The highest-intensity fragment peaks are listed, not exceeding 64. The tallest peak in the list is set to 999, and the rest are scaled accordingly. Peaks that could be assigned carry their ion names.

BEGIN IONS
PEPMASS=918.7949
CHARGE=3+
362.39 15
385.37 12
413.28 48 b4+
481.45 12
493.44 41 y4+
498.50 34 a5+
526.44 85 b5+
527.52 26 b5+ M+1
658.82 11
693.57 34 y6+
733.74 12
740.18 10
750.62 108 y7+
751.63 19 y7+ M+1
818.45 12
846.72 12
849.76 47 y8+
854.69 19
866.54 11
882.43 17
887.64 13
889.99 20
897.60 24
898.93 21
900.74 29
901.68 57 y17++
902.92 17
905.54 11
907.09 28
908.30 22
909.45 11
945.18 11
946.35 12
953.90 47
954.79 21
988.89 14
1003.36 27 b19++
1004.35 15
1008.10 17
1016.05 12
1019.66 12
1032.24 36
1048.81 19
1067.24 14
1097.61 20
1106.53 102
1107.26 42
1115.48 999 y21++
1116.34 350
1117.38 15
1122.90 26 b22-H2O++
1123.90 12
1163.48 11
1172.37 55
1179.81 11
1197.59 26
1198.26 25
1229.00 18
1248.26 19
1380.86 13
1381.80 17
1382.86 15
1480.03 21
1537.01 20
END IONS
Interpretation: GLELIPSENFTSTSVMQAVGSIMTNK (fairly confident)
Modifications: none
Calculated monoisotopic mass: 2753.3616 Da
Precursor mass error: +0.5 ppm
Explained intensity: 53%
Bond coverage: 7 of 25
Neutral mass: 2753.363 Da

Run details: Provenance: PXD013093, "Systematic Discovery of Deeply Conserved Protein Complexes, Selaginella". Organism of origin: Selaginella moellendorffii. Sample details: run type: fraction series; material: green tissue; extract: native protein extract, size exclusion chromatography; fraction: SEC fraction 33. The protease used was trypsin. The peptides were measured on Orbitrap Fusion Lumos. Fragment masses are of low resolution, good to about 0.5 m/z.